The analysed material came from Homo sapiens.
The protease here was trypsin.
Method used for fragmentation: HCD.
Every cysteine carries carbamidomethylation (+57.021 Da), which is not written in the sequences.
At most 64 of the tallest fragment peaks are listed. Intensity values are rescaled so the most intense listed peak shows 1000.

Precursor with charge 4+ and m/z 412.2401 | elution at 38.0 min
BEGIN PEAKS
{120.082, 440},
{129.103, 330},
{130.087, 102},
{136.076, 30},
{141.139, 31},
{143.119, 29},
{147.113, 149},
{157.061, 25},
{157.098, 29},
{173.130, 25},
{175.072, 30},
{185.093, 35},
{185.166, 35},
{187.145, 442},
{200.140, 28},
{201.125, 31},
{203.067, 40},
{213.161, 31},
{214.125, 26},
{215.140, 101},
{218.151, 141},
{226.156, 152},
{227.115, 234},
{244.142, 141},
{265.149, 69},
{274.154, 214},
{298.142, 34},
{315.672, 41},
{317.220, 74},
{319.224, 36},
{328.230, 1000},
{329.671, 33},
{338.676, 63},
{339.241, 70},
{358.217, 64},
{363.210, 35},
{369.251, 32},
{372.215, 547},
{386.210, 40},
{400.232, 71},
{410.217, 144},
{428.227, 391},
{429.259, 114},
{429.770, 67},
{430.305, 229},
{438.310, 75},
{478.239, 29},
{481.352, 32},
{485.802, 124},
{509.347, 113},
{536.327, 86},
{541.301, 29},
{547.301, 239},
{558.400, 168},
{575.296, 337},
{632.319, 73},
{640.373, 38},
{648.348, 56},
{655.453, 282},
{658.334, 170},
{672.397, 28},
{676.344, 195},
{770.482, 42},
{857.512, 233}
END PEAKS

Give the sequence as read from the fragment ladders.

The precursor has m/z 412.2401 and charge 4+, which gives a neutral mass of 1644.931 Da.

Beginning at water plus a proton (19.018), read the y ions from the C-terminus:
y1 147.113: +128.095 = K
y2 218.151: +71.038 = A
y3 317.220: +99.069 = V
y4 430.305: +113.085 = L/I
y5 558.400: +128.095 = K
y6 655.453: +97.053 = P
y7 770.482: +115.029 = D
y8 857.512: +87.030 = S
From the final y ion to the whole peptide (MH+): 788.43 = residues not identified by this step

b series, N-terminal residue first, counted from a proton (1.007):
b2 244.142: +243.135 = maybe D + K, or R + S; order not shown
b4 428.227: +184.085 = maybe P + S; order not shown
b5 575.296: +147.069 = F
b6 676.344: +101.048 = T

The complement of y 857.512 lies 113.09 from b 676.344: L/I

Sequence with mass gaps: <243.135><184.085>FTLSDPKLVAK. Each L may be isoleucine.

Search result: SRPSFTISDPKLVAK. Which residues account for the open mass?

SR weighs 243.133, for the gap of 243.135.
PS weighs 184.085, for the gap of 184.085.
Peptide mass: 1644.920 Da (calculated).

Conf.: almost certain, 99%
Explained peaks: 328.230 (y6++), 187.145 (internal-TI-CO), 120.082 (imm. F), 428.227 (b4), 575.296 (b5), 129.103 (y1-H2O), 655.453 (y6), 547.301 (a5), 227.115 (b2-NH3), 857.512 (y8), 430.305 (y4), 676.344 (b6), 658.334 (b6-H2O), 558.400 (y5), 226.156 (internal-PK), 147.113 (y1), 410.217 (b4-H2O), 218.151 (y2), 244.142 (b2), 485.802 (y9++), 429.259 (y8++), 509.347 (internal-PKLVA), 130.087 (y1-NH3), 215.140 (internal-TI), 536.327 (y10++), 438.310 (internal-PKLV), 317.220 (y3), 400.232 (a4), 339.241 (internal-PKL), 338.676 (b6++), 648.348 (a6), 770.482 (y7), 386.210 (b7-H2O++), 203.067 (internal-SD), 185.093 (internal-PS), 185.166 (internal-LV-CO), 329.671 (b6-H2O++), 213.161 (internal-LV), 201.125 (y2-NH3), 175.072 (internal-SD-CO), 157.098 (internal-PS-CO), 200.140 (y2-H2O)